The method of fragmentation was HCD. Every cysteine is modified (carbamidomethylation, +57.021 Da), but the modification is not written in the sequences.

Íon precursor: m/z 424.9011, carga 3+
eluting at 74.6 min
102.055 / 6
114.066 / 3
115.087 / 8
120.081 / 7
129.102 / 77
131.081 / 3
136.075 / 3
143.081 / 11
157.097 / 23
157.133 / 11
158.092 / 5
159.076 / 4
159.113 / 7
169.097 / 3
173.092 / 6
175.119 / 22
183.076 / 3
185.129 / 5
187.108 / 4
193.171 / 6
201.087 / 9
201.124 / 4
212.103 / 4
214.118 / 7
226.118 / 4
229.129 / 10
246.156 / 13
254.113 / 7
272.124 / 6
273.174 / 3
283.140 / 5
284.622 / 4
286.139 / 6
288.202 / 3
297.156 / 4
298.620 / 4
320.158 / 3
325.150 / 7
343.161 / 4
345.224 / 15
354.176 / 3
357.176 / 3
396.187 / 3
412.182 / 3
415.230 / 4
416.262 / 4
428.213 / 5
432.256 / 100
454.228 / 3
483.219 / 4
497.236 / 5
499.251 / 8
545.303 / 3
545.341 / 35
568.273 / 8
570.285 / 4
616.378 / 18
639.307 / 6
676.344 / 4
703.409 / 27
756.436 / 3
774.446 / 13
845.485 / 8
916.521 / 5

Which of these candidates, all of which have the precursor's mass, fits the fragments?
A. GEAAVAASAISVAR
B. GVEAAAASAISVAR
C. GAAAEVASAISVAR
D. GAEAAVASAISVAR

(B)
In terms of matched b and y ions, the counts are 13 for A, 17 for B, 11 for C and 11 for D.

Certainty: 99%
Ion assignments:
432.26: y4
129.10: a2
545.34: y5
703.41: y7
157.10: b2
175.12: y1
616.38: y6
345.22: y3
774.45: y8
246.16: y2
143.08: int. AA
157.13: int. AI-CO
229.13: y2-NH3
201.09: int. EA
845.49: y9
115.09: int. AA-CO
499.25: b6
254.11: int. EAA-H2O
214.12: int. AAA
159.11: int. SV-CO
102.06: immonium E
639.31: b8-H2O
272.12: int. EAA
286.14: b3
173.09: int. EA-CO
158.09: y1-NH3
185.13: int. AI
428.21: b5
916.52: y10
159.08: int. AS
201.12: int. IS
570.29: b7
343.16: int. EAAA
187.11: int. SV
415.23: y4-NH3
131.08: int. AS-CO
756.44: y8-H2O
169.10: int. SV-H2O
273.17: y5++
357.18: b4
183.08: int. EA-H2O